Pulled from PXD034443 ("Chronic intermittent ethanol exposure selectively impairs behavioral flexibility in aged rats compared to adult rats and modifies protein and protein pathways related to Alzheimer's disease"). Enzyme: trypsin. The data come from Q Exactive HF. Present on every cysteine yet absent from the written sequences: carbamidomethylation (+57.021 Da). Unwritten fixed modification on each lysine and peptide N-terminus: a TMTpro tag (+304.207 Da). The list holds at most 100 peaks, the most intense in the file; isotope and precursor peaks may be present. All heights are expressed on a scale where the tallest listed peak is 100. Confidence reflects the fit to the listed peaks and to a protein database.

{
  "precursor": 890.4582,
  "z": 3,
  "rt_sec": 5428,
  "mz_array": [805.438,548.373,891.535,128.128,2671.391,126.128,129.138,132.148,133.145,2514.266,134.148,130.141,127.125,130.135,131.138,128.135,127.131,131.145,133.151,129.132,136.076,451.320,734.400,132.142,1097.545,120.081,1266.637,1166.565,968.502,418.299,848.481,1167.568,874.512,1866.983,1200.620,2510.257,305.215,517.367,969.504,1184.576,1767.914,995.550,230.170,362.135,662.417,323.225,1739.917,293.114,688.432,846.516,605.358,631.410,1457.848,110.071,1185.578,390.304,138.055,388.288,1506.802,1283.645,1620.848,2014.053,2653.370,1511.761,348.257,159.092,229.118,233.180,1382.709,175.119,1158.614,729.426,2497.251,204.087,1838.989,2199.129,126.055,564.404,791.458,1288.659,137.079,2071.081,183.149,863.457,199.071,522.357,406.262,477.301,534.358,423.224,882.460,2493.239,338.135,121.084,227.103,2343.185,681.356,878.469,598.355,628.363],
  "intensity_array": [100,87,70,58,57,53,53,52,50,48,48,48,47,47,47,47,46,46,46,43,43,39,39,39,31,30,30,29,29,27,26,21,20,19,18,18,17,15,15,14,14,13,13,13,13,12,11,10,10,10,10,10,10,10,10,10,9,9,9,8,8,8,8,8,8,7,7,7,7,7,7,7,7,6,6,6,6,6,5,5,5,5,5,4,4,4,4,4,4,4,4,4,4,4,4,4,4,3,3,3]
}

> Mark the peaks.
120.081 imm F; 121.084 imm F isotope; 126.128 tag reporter; 127.125 tag reporter; 127.131 tag reporter; 128.128 tag reporter; 128.135 tag reporter; 129.132 tag reporter; 129.138 tag reporter; 130.135 tag reporter; 130.141 tag reporter; 131.138 tag reporter; 131.145 tag reporter; 132.142 tag reporter; 132.148 tag reporter; 133.145 tag reporter; 133.151 tag reporter; 134.148 tag reporter; 136.076 imm Y; 137.079 imm Y isotope; 229.118 internal VE; 293.114 internal YE; 305.215 tag ion; 406.262 b1; 451.320 y1; 477.301 b2; 548.373 y2; 605.358 b3; 662.417 y3; 734.400 b4; 791.458 y4; 805.438 b5; 848.481 y5; 968.502 b6; 969.504 b6 isotope; 995.550 y6; 1097.545 b7; 1158.614 y7; 1166.565 b8-H2O; 1167.568 b8-H2O isotope; 1184.576 b8; 1185.578 b8 isotope; 1283.645 b9; 1382.709 b10; 1511.761 b11

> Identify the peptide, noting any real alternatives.
TAQEAYESVVEYFGENPK
Match confidence: 99%
Could also be: none found

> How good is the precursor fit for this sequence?
Compared with the calculated m/z (890.4579), the error amounts to +0.4 ppm.

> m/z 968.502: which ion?
It is b6 at m/z 968.502: the first 6 residues (TAQEAY), charge 1+.